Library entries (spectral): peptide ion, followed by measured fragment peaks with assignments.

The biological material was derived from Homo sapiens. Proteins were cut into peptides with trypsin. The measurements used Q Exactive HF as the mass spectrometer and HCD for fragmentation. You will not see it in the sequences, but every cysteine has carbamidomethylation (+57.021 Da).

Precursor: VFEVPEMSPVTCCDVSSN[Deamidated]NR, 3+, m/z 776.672
120.081  336 [imm F]
129.102  280
130.086  152
136.076  129
147.113  294
169.134  157
175.119  166 [y1]
178.053  391
199.108  186
199.180  198
210.025  550
219.149  343 [a2]
221.129  481
227.103  440
247.144  442 [b2]
249.123  613
289.162  1000 [y2]
304.010  131
356.145  255
358.143  142 [int(PEM)]
376.187  586 [b3]
445.176  131 [int(PEMS)]
447.258  226
578.253  393 [y5]
585.325  132
617.323  578
652.842  142
674.826  210
677.319  172 [y6]
680.825  139
689.830  320
705.290  146 [y12^2]
759.376  139
765.418  336
792.348  163 [y7]
878.501  178
952.380  190 [y8]
1007.547  202
1213.458  220 [y10]
1233.640  330
Match confidence: 95%

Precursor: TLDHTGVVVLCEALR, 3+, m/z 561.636
120.081  768
129.102  464
130.065  273
130.086  128
133.043  116 [imm C(cam)]
136.076  352
147.113  211
159.091  167
175.119  399 [y1]
178.053  321
185.165  203
187.144  188 [a2]
201.123  116
205.661  175
210.025  422
296.924  136
304.012  129
359.240  210 [y3]
422.153  173
423.143  102
430.151  257
478.657  115
487.664  532
488.282  287 [y4]
501.018  708
503.685  288
516.042  991
588.193  104
595.358  143
625.292  137 [b6]
648.313  1000 [y5]
696.364  146 [a7]
706.350  133 [b7-H2O]
724.361  528 [b7]
761.397  661 [y6]
809.453  132
816.306  161
823.430  583 [b8]
860.470  218 [y7]
922.498  227 [b9]
Match confidence: 99%

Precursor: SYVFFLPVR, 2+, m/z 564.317
120.081  627 [imm F]
129.102  433
130.065  127
130.086  214
133.086  218
136.076  547 [imm Y]
146.063  131
147.113  290
149.045  190
167.056  380
169.134  105 [int(PV-CO)]
175.119  442 [y1]
178.053  269
185.165  171
197.128  132 [int(PV)]
199.180  165
205.547  107
205.564  132
210.025  338
212.103  99
219.149  98 [int(VF-CO)]
223.108  1000 [a2]
235.144  99
247.144  100 [int(VF)]
251.103  623 [b2]
302.117  158
304.005  106
350.171  121 [b3]
354.214  155 [y3-NH3]
371.241  220 [y3]
419.996  129
476.003  387
484.324  194 [y4]
494.016  99
496.241  112
503.016  401
518.040  291
631.392  466 [y5]
778.460  793 [y6]
877.528  415 [y7]
Match confidence: 99%